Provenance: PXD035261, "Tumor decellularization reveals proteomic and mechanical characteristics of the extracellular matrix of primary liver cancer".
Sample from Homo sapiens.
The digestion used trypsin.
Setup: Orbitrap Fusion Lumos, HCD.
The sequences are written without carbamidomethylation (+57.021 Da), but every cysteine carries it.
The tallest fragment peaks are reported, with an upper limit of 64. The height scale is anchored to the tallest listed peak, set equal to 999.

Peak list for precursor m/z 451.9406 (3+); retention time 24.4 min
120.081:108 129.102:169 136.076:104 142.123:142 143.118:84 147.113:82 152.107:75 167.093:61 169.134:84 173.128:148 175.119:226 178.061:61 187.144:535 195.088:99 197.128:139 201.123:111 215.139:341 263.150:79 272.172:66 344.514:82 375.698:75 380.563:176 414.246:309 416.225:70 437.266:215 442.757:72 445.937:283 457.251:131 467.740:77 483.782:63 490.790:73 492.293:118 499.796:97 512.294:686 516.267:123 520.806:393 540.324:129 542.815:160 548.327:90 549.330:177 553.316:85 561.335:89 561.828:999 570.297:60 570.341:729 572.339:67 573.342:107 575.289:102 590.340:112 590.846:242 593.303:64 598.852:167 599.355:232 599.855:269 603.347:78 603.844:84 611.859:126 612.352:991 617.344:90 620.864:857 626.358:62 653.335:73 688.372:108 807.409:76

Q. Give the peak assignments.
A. 175.119 = y1 +R, 272.172 = y2 +P, 457.251 = y4 +GQ, 492.293 = y8^2+, 520.806 = y9^2+ +G, 570.341 = y10^2+ +V, 380.563 = y10^3+, 620.864 = y11^2+ +T, 414.246 = y11^3+, 215.139 = b2 +LT, 483.782 = y8-17^2+, 512.294 = y9-17^2+, 561.335 = y10-18^2+, 561.828 = y10-17^2+, 611.859 = y11-18^2+, 612.352 = y11-17^2+, 197.128 = b2-18, 187.144 = a2, 445.937 = prec-18^3+, 173.128 = TV-28 internal, 201.123 = TV internal

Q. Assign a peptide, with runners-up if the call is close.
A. {"LTVGLTRRGQPR": 0.99}